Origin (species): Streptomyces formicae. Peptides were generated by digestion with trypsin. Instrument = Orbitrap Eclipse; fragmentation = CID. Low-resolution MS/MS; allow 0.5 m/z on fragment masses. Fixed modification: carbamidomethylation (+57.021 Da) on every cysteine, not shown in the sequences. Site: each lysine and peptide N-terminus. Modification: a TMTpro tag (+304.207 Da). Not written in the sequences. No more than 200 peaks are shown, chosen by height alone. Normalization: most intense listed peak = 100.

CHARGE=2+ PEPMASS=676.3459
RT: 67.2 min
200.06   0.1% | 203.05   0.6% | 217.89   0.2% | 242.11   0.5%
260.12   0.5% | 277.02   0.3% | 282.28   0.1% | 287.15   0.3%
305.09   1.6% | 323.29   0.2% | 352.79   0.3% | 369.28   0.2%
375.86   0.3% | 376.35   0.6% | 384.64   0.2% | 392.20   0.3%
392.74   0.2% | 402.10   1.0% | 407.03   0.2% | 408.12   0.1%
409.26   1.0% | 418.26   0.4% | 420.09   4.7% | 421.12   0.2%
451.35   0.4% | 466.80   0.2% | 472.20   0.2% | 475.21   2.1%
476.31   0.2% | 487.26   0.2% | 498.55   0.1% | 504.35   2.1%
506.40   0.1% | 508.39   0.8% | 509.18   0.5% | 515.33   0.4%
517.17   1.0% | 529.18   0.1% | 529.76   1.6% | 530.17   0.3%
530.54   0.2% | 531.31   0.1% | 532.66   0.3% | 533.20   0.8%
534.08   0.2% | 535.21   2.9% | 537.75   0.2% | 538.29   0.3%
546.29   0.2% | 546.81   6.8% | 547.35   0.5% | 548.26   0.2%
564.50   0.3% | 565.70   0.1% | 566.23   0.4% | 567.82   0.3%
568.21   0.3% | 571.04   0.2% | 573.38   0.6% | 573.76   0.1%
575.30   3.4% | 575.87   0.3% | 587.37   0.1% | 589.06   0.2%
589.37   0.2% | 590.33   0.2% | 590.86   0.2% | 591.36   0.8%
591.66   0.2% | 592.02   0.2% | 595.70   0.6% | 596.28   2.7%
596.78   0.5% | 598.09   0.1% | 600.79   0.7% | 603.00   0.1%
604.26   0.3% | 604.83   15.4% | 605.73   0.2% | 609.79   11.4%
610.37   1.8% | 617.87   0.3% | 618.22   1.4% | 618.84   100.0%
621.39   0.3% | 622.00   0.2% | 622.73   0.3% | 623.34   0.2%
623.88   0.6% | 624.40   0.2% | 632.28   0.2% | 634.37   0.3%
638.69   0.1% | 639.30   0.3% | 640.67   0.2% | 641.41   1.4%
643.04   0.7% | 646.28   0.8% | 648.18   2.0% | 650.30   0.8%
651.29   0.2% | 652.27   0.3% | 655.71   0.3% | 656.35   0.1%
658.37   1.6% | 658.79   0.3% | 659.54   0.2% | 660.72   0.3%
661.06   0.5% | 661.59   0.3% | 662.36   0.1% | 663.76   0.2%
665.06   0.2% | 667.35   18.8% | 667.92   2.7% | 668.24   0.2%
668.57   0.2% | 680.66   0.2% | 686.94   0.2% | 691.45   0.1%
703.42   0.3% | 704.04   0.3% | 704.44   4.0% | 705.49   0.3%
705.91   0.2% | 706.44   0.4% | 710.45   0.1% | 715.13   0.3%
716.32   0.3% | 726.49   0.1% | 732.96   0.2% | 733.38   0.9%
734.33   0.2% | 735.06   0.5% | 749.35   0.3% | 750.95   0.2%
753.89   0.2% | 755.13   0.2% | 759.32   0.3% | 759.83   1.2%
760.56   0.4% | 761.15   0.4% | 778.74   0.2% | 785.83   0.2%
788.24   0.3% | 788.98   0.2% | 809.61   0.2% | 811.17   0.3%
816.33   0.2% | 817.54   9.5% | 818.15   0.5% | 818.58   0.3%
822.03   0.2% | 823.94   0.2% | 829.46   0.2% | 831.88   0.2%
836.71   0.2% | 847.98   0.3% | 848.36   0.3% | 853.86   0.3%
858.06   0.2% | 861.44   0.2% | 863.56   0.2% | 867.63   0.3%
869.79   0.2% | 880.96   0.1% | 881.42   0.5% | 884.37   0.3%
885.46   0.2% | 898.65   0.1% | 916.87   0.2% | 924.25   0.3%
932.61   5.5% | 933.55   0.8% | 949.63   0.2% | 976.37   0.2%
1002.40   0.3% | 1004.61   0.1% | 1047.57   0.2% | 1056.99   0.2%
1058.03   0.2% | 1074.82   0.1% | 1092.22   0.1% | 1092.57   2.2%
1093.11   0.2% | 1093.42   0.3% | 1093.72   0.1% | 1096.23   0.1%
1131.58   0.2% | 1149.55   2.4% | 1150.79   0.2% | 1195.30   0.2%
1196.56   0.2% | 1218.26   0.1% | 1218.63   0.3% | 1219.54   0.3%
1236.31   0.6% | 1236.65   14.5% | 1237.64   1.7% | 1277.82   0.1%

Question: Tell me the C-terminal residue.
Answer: P, that is, proline.

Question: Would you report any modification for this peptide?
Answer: No reportable modification.

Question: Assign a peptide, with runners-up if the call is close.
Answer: AQSLLDCGSP (confidence 99%)

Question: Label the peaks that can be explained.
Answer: y(4) at 420.09; y(4) isotope at 421.12; b(2) at 504.35; y(5) at 535.21; y(6) at 648.18; precursor-H2O++ at 667.35; b(4) at 704.44; b(4) isotope at 705.49; b(5) at 817.54; b(6) at 932.61; b(6) isotope at 933.55; b(7) at 1092.57; b(8) at 1149.55; b(9) at 1236.65; b(9) isotope at 1237.64